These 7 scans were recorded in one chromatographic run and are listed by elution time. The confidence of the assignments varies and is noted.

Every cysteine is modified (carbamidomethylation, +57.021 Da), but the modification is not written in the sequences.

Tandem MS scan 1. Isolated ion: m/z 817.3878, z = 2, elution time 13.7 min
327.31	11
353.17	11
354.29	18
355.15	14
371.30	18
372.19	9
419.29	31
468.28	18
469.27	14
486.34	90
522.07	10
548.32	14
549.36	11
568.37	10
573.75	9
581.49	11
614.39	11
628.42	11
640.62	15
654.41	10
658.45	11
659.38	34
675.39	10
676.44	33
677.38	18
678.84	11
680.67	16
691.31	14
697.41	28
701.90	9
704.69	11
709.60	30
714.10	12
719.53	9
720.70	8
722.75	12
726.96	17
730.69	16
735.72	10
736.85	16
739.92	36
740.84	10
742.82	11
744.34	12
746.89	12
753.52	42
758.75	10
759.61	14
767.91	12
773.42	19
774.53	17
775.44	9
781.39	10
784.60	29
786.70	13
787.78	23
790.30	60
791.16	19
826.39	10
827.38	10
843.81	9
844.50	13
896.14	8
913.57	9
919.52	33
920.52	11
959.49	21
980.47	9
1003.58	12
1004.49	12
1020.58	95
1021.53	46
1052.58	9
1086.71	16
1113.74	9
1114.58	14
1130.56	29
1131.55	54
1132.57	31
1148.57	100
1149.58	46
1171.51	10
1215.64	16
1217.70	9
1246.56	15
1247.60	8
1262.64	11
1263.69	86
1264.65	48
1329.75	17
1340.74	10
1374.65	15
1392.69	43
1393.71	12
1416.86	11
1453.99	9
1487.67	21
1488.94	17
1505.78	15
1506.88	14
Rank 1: KIEN(+0.98)QTENQENSAK (good, 95%)
Matched intensity: 62%
Labelled peaks: 419.29 -> y_4 | 548.32 -> y_5 | 676.44 -> y_6 | 790.30 -> y_7 | 919.52 -> y_8 | 1020.58 -> y_9 | 1148.57 -> y_10 | 1263.69 -> y_11 | 1392.69 -> y_12 | 1505.78 -> y_13 | 753.52 -> y_13²⁺ | 371.30 -> b_3 | 486.34 -> b_4 | 614.39 -> b_5 | 844.50 -> b_7 | 1086.71 -> b_9 | 1215.64 -> b_10 | 1329.75 -> b_11 | 1416.86 -> b_12 | 1487.67 -> b_13 | 659.38 -> y_6-NH3 | 773.42 -> y_7-NH3 | 1130.56 -> y_10-H2O | 1131.55 -> y_10-NH3 | 1246.56 -> y_11-NH3 | 1374.65 -> y_12-H2O | 354.29 -> b_3-NH3 | 468.28 -> b_4-H2O | 697.41 -> b_6-H2O | 826.39 -> b_7-H2O | 677.38 -> y_6 M+1 | 791.16 -> y_7 M+1 | 920.52 -> y_8 M+1 | 1021.53 -> y_9 M+1 | 1132.57 -> y_10-NH3 M+1 | 1149.58 -> y_10 M+1 | 1247.60 -> y_11-NH3 M+1 | 1264.65 -> y_11 M+1 | 1393.71 -> y_12 M+1 | 1506.88 -> y_13 M+1

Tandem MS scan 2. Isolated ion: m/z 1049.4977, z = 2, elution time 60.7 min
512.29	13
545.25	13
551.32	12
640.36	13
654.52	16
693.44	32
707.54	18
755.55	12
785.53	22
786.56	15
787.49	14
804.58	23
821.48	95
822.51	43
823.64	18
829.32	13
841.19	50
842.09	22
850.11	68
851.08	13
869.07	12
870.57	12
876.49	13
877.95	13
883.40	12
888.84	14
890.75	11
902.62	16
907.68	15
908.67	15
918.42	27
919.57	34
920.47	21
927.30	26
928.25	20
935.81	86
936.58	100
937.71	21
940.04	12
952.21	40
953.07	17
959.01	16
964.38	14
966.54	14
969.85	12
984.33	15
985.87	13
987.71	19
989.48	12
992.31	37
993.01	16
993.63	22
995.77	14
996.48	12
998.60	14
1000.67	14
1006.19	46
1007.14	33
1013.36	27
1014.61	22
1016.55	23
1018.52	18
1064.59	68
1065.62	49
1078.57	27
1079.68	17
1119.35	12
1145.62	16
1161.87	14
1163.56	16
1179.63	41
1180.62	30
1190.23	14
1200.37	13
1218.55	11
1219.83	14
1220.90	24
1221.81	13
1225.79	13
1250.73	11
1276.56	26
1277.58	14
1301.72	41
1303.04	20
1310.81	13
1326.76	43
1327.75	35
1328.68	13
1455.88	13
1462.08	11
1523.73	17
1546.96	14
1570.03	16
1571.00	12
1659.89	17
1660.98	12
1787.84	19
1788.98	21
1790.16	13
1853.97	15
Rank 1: IIGDENEFDQN(+0.98)NRLQYK picked at isotope +1 (good, 85%); alternatively IIGDENEFDQNN(+0.98)RLQYK picked at isotope +1 (speculative, 5%)
Matched intensity: 42%
Labelled peaks (best match): 551.32 -> y_4 | 707.54 -> y_5 | 821.48 -> y_6 | 936.58 -> y_7 | 1064.59 -> y_8 | 1179.63 -> y_9 | 1326.76 -> y_10 | 785.53 -> y_12²⁺ | 850.11 -> y_13²⁺ | 907.68 -> y_14²⁺ | 935.81 -> y_15²⁺ | 992.31 -> y_16²⁺ | 918.42 -> b_8 | 1276.56 -> b_11 | 1659.89 -> b_14 | 1787.84 -> b_15 | 1016.55 -> b_9-NH3 | 822.51 -> y_6 M+1 | 937.71 -> y_7 M+1 | 1065.62 -> y_8 M+1 | 1180.62 -> y_9 M+1 | 1277.58 -> b_11 M+1 | 1327.75 -> y_10 M+1 | 1660.98 -> b_14 M+1 | 1788.98 -> b_15 M+1

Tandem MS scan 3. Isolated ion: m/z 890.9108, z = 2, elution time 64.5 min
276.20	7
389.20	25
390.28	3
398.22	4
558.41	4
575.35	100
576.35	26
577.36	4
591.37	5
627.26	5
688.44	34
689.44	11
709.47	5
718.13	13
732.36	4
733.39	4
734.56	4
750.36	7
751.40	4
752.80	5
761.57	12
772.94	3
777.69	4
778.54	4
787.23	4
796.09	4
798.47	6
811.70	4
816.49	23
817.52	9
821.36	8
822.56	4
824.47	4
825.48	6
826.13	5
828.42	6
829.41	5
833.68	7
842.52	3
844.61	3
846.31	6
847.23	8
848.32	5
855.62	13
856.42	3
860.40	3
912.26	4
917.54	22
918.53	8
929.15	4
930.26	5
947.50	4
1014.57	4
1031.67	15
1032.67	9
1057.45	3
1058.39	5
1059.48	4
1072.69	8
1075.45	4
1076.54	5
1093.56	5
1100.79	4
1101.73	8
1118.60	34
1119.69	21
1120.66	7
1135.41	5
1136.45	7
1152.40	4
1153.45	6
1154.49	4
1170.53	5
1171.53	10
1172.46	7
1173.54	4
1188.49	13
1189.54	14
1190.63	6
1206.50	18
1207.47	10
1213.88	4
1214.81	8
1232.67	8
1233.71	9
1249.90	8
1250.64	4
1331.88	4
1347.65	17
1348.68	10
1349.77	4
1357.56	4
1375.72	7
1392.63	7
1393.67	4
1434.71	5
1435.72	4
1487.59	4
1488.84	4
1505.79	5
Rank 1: N(+0.98)GSSSN(+0.98)NSNTQIWITR (fair, 75%); alternatively N(+0.98)GSSSNN(+0.98)SNTQIWITR (speculative, 20%)
Positional isomers that this scan does not fully resolve.
Labelled peaks (best match): 276.20 -> y_2 | 389.20 -> y_3 | 575.35 -> y_4 | 688.44 -> y_5 | 816.49 -> y_6 | 917.54 -> y_7 | 1031.67 -> y_8 | 1118.60 -> y_9 | 1232.67 -> y_10 | 1347.65 -> y_11 | 1434.71 -> y_12 | 718.13 -> y_12²⁺ | 761.57 -> y_13²⁺ | 750.36 -> b_8 | 1093.56 -> b_11 | 1206.50 -> b_12 | 1392.63 -> b_13 | 1505.79 -> b_14 | 558.41 -> y_4-NH3 | 798.47 -> y_6-H2O | 1014.57 -> y_8-NH3 | 732.36 -> b_8-H2O | 846.31 -> b_9-H2O | 847.23 -> b_9-NH3 | 1075.45 -> b_11-H2O | 1188.49 -> b_12-H2O | 1189.54 -> b_12-NH3 | 1487.59 -> b_14-H2O | 390.28 -> y_3 M+1 | 576.35 -> y_4 M+1 | 689.44 -> y_5 M+1 | 751.40 -> b_8 M+1 | 817.52 -> y_6 M+1 | 848.32 -> b_9-NH3 M+1 | 918.53 -> y_7 M+1 | 1032.67 -> y_8 M+1 | 1119.69 -> y_9 M+1 | 1190.63 -> b_12-NH3 M+1 | 1207.47 -> b_12 M+1 | 1348.68 -> y_11 M+1 | 1393.67 -> b_13 M+1 | 1435.72 -> y_12 M+1

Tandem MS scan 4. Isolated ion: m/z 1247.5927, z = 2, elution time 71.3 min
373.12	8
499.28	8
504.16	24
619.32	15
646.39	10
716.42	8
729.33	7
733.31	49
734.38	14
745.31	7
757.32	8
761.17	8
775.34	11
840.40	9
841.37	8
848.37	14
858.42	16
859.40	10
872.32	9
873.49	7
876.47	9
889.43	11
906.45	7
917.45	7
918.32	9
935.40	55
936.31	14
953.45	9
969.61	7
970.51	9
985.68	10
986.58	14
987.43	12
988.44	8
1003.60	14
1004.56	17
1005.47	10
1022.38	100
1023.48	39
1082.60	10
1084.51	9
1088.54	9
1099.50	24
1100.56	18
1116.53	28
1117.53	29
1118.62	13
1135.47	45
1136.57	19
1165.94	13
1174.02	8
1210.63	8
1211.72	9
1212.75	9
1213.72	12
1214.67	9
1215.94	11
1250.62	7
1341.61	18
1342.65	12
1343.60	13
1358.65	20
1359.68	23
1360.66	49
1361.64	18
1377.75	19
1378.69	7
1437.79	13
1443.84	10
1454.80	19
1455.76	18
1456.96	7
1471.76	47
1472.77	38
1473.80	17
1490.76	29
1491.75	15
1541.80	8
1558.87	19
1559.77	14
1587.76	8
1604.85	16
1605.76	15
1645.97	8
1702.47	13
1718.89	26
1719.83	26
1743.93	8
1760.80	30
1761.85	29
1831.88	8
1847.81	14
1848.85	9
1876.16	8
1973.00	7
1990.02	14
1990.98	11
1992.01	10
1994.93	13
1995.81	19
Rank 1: KLQEFENNLQNLSSDNDLEDK picked at isotope +1 (fair, 75%); alternatively KLQEFENNLQN(+0.98)LSSDNDLEDK (speculative, 25%)
The 1 Da shift has two readings: isotope or deamidation.
Labelled peaks (best match): 504.16 -> y_4 | 619.32 -> y_5 | 733.31 -> y_6 | 848.37 -> y_7 | 935.40 -> y_8 | 1022.38 -> y_9 | 1135.47 -> y_10 | 1490.76 -> y_13 | 1604.85 -> y_14 | 1718.89 -> y_15 | 1847.81 -> y_16 | 1994.93 -> y_17 | 499.28 -> b_4 | 646.39 -> b_5 | 775.34 -> b_6 | 889.43 -> b_7 | 1003.60 -> b_8 | 1116.53 -> b_9 | 1358.65 -> b_11 | 1471.76 -> b_12 | 1558.87 -> b_13 | 1645.97 -> b_14 | 1760.80 -> b_15 | 1990.02 -> b_17 | 373.12 -> y_3-H2O | 917.45 -> y_8-H2O | 918.32 -> y_8-NH3 | 1587.76 -> y_14-NH3 | 757.32 -> b_6-H2O | 872.32 -> b_7-NH3 | 1099.50 -> b_9-NH3 | 1341.61 -> b_11-NH3 | 1454.80 -> b_12-NH3 | 1541.80 -> b_13-NH3 | 1973.00 -> b_17-NH3 | 1088.54 -> a_9 | 1117.53 -> y_10-H2O or y_19-H2O²⁺ | 734.38 -> y_6 M+1 | 936.31 -> y_8 M+1 | 1023.48 -> y_9 M+1 | 1100.56 -> b_9-NH3 M+1 | 1136.57 -> y_10 M+1 | 1342.65 -> b_11-NH3 M+1 | 1455.76 -> b_12-NH3 M+1 | 1472.77 -> b_12 M+1 | 1491.75 -> y_13 M+1 | 1559.77 -> b_13 M+1 | 1605.76 -> y_14 M+1 | 1719.83 -> y_15 M+1 | 1761.85 -> b_15 M+1 | 1848.85 -> y_16 M+1 | 1990.98 -> b_17 M+1 | 1995.81 -> y_17 M+1

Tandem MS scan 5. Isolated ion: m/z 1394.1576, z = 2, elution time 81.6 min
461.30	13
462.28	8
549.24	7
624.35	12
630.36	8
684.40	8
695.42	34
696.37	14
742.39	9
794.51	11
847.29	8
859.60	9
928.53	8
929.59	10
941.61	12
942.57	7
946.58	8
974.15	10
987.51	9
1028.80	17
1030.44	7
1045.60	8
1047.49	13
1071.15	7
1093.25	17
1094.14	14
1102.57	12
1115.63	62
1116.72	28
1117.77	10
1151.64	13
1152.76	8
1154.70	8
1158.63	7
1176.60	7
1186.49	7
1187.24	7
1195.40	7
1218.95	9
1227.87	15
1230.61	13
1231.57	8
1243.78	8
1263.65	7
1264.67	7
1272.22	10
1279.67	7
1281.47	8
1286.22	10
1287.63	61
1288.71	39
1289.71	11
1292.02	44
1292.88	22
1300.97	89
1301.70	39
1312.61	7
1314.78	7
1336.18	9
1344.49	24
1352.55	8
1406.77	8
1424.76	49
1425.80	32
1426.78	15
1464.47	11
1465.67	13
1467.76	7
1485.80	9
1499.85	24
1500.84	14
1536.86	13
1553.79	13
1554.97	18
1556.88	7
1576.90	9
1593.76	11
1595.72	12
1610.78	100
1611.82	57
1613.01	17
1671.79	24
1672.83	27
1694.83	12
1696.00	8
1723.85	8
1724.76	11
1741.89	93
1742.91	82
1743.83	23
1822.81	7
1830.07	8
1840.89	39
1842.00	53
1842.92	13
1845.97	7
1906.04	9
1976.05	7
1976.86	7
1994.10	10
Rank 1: VSPNSVQAYVMGEHGDSSFVAYSNIK picked at isotope +1 (firm, 99%)
Matched intensity: 64%
Labelled peaks: 461.30 -> y_4 | 624.35 -> y_5 | 695.42 -> y_6 | 794.51 -> y_7 | 941.61 -> y_8 | 1115.63 -> y_10 | 1230.61 -> y_11 | 1287.63 -> y_12 | 1424.76 -> y_13 | 1553.79 -> y_14 | 1610.78 -> y_15 | 1741.89 -> y_16 | 1840.89 -> y_17 | 1151.64 -> y_21²⁺ | 1195.40 -> y_22²⁺ | 1300.97 -> y_24²⁺ | 946.58 -> b_9 | 1045.60 -> b_10 | 1176.60 -> b_11 | 1499.85 -> b_14 | 1556.88 -> b_15 | 1671.79 -> b_16 | 1845.97 -> b_18 | 1406.77 -> y_13-H2O | 1593.76 -> y_15-NH3 | 1723.85 -> y_16-H2O | 1724.76 -> y_16-NH3 | 1822.81 -> y_17-H2O | 1093.25 -> y_20-H2O²⁺ | 928.53 -> b_9-H2O | 929.59 -> b_9-NH3 | 1158.63 -> b_11-H2O | 684.40 -> a_7 | 696.37 -> y_6 M+1 | 942.57 -> y_8 M+1 | 1116.72 -> y_10 M+1 | 1231.57 -> y_11 M+1 | 1288.71 -> y_12 M+1 | 1425.80 -> y_13 M+1 | 1500.84 -> b_14 M+1 | 1611.82 -> y_15 M+1 | 1672.83 -> b_16 M+1 | 1742.91 -> y_16 M+1 | 1842.00 -> y_17 M+1

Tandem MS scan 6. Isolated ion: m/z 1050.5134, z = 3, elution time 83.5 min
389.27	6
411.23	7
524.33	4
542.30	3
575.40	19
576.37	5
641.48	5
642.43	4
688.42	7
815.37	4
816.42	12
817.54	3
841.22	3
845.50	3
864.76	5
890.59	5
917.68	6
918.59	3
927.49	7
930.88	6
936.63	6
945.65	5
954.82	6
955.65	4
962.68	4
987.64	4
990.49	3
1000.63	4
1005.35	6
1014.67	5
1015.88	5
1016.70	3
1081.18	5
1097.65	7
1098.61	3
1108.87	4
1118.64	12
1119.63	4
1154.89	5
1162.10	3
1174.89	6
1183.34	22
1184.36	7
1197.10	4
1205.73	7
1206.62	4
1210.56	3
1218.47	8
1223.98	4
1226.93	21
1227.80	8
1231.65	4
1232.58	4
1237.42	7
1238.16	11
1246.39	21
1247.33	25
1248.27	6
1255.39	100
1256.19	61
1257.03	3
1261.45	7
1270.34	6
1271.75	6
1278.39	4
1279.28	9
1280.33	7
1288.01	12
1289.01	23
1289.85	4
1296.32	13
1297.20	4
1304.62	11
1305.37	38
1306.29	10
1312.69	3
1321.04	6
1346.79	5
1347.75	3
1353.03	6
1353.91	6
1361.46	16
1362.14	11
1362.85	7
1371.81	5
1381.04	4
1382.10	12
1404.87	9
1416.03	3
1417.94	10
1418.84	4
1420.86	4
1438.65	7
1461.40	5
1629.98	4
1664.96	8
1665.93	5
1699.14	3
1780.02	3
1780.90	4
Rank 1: EWILVGSGNNATKN(+0.98)GSSSNNSNTQIWITR (good, 85%)
Matched intensity: 43%
Labelled peaks: 389.27 -> y_3 | 575.40 -> y_4 | 688.42 -> y_5 | 816.42 -> y_6 | 917.68 -> y_7 | 1118.64 -> y_9 | 1232.58 -> y_10 | 1346.79 -> y_11 | 1664.96 -> y_15 | 1780.02 -> y_16 | 890.59 -> y_16²⁺ | 1097.65 -> y_20²⁺ | 1183.34 -> y_22²⁺ | 1226.93 -> y_23²⁺ | 1255.39 -> y_24²⁺ | 1304.62 -> y_25²⁺ | 1361.46 -> y_26²⁺ | 1417.94 -> y_27²⁺ | 542.30 -> b_4 | 641.48 -> b_5 | 1629.98 -> b_16 | 1231.65 -> b_24²⁺ | 1288.01 -> b_25²⁺ | 1246.39 -> y_24-H2O²⁺ | 411.23 -> b_3-H2O | 524.33 -> b_4-H2O | 1279.28 -> b_25-H2O²⁺ | 576.37 -> y_4 M+1 | 817.54 -> y_6 M+1 | 918.59 -> y_7 M+1 | 1119.63 -> y_9 M+1 | 1347.75 -> y_11 M+1 | 1665.93 -> y_15 M+1 | 1780.90 -> y_16 M+1

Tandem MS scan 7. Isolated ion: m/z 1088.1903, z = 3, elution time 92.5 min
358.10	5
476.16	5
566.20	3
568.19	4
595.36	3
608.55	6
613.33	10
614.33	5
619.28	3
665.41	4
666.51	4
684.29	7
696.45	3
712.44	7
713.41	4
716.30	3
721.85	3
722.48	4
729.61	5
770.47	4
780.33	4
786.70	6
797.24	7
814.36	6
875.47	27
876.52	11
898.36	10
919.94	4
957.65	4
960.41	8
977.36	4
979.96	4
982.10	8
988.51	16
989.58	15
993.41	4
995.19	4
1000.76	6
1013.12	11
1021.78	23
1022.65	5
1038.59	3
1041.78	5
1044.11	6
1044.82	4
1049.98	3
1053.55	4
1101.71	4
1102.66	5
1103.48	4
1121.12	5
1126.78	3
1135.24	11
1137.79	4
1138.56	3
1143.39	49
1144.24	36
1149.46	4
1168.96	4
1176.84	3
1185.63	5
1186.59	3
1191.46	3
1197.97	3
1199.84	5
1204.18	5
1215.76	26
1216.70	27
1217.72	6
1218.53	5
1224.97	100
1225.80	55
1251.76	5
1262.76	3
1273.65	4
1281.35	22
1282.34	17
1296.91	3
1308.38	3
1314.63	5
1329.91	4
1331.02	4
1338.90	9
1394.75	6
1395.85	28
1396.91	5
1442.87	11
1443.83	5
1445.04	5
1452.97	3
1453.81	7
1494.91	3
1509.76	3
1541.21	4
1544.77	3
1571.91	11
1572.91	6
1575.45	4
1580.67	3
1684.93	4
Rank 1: LDEDNNLYNENDQIENIN(+0.98)LLYVHSIEK (tentative, 45%); alternatively LDEDNNLYN(+0.98)ENDQIENINLLYVHSIEK (speculative, 15%); alternatively LDEDNNLYNEN(+0.98)DQIENINLLYVHSIEK (speculative, 15%); alternatively LDEDNNLYNENDQ(+0.98)IENINLLYVHSIEK (speculative, 5%)
Positional isomers that this scan does not fully resolve.
Labelled peaks (best match): 476.16 -> y_4 | 613.33 -> y_5 | 712.44 -> y_6 | 875.47 -> y_7 | 988.51 -> y_8 | 1101.71 -> y_9 | 1216.70 -> y_10 | 1021.78 -> y_17²⁺ | 1143.39 -> y_19²⁺ | 1224.97 -> y_20²⁺ | 1281.35 -> y_21²⁺ | 1338.90 -> y_22²⁺ | 1395.85 -> y_23²⁺ | 1575.45 -> y_26²⁺ | 358.10 -> b_3 | 814.36 -> b_7 | 977.36 -> b_8 | 595.36 -> y_5-H2O | 898.36 -> y_15-H2O²⁺ | 1013.12 -> y_17-H2O²⁺ | 684.29 -> b_6-NH3 | 960.41 -> b_8-NH3 | 713.41 -> y_6 M+1 | 876.52 -> y_7 M+1 | 1217.72 -> y_10 M+1

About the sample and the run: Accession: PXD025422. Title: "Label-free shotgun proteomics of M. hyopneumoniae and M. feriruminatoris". Species in the dataset: Mesomycoplasma hyopneumoniae 232 and Mycoplasma feriruminatoris. The sample: strain: 232; material: cells; medium: Hayflick medium without glucose with 0.5% sodium pyruvate; time: 48 h growth. Protease used: trypsin. Spectra from LTQ Orbitrap Velos, fragmentation method CID. Fragment m/z values are accurate only to about 0.5.